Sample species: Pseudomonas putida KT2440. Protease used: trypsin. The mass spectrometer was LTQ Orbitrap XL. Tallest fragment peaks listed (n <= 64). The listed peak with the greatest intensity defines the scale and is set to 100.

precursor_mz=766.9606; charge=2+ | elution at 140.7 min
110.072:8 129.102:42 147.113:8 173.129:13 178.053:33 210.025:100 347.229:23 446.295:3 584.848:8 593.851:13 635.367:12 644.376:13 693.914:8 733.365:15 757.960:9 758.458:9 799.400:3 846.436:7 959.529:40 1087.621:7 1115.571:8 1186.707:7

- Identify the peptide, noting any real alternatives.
  RYAGIGDIIKVTVK, firm

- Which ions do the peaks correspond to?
  y1-18 129.10
b9 959.53
y3 347.23
b7 733.37
b11^2+ 593.85
b12^2+ 644.38
b12-18^2+ 635.37
precursor-17^2+ 758.46
precursor-18^2+ 757.96
y1 147.11
b11-18^2+ 584.85
b13^2+ 693.91
b10 1087.62
b11 1186.71
b8 846.44
y4 446.30

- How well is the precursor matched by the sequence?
  With a calculated m/z of 766.9616, the error comes to -1.3 ppm.

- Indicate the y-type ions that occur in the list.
  y1, y3 and y4.

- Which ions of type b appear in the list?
  b7, b8, b9, b10, b11, b12 and b13.

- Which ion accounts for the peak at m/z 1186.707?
  The annotation at m/z 1186.707 is b11, which stands for the first 11 residues (RYAGIGDIIKV), charge 1+.